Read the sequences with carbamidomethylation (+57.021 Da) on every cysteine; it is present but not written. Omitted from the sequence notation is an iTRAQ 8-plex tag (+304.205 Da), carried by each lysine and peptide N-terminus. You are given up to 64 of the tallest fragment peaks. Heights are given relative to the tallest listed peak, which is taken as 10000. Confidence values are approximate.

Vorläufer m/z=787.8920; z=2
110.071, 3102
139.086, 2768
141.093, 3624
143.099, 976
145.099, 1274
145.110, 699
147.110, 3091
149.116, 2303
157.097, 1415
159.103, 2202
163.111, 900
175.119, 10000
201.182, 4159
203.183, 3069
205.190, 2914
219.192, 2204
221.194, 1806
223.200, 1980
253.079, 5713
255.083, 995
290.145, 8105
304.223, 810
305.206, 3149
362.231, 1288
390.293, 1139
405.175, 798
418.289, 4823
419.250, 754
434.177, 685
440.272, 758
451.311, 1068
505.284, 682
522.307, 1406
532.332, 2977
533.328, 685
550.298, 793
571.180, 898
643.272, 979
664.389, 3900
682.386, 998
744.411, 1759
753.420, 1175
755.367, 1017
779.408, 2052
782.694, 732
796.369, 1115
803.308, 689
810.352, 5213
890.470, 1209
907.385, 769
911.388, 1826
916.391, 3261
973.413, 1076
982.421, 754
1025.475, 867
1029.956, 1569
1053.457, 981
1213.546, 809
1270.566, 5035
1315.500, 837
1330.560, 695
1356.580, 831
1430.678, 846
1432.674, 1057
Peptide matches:
1. GGMMDDAAPIHR, confident, 99%
Elemental formula: C58[13C]7H107N20[15N]O20S2; Precursor error: +3.0 ppm; Bond coverage: 8 of 11; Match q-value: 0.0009; Protein match: Small ribosomal subunit protein uS10 (C7M84_008105, A0A3R7M5H8); Residues: 18-29; Residues the ladder does not order: M4-D5, P9-H11
Marked peaks: y1 (175.119); y4 (522.307); y6 (664.389); y7 (779.408); y9 (1025.475); y11 (1213.546); b1 (362.231); b2 (419.250); b3 (550.298); b5 (796.369); b6 (911.388); b7 (982.421); b8 (1053.457); y4-NH3 (505.284); immonium H (110.071)

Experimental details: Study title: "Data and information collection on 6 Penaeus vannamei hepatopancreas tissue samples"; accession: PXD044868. The sample was sourced from Penaeus vannamei. Cleavage enzyme: trypsin. These spectra were measured on Q Exactive HF.